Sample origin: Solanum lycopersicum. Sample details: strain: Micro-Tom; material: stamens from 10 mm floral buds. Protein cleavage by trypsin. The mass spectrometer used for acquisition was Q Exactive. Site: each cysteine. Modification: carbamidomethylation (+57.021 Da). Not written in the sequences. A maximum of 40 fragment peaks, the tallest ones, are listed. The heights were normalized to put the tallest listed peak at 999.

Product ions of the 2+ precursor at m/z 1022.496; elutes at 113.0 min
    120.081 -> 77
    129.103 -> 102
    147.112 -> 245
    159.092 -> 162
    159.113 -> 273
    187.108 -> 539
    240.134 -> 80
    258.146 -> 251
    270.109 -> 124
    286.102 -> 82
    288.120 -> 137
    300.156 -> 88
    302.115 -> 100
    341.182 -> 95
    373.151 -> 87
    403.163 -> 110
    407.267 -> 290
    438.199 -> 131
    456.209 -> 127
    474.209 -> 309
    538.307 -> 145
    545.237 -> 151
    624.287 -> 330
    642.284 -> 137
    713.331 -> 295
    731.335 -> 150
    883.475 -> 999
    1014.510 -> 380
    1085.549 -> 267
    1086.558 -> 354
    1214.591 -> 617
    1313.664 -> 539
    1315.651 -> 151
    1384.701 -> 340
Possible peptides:
1. SVATDWAVEAMPTFMFIK (near certain)
Modified residues: none; Elemental formula: C95H142N20O26S2; Intensity explained: 90%; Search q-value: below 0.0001; Protein: Thioredoxin (LOC101245904, A0A3Q7F755); Protein positions: 71-88; Neutral mass: 2042.977 Da; Order not fixed by the main ion series: S1-V2, T4-W6, P12-F14, F16-I17
Marked peaks: 147.112 = y1 | 407.267 = y3 | 538.307 = y4 | 883.475 = y7 | 1014.510 = y8 | 1085.549 = y9 | 1214.591 = y10 | 1313.664 = y11 | 1384.701 = y12 | 187.108 = b2 | 258.146 = b3 | 731.335 = b7 | 129.103 = y1-18 | 240.134 = b3-18 | 341.182 = b4-18 | 456.209 = b5-18 | 642.284 = b6-18 | 713.331 = b7-18 | 159.113 = a2 | 270.109 = internal ATD-18 | 288.120 = internal ATD | 300.156 = internal AVE | 302.115 = internal DW | 373.151 = internal DWA | 403.163 = internal TDW | 624.287 = internal PTFMF | 120.081 = imm(F) | 159.092 = imm(W) | 1086.558 = y9 M+1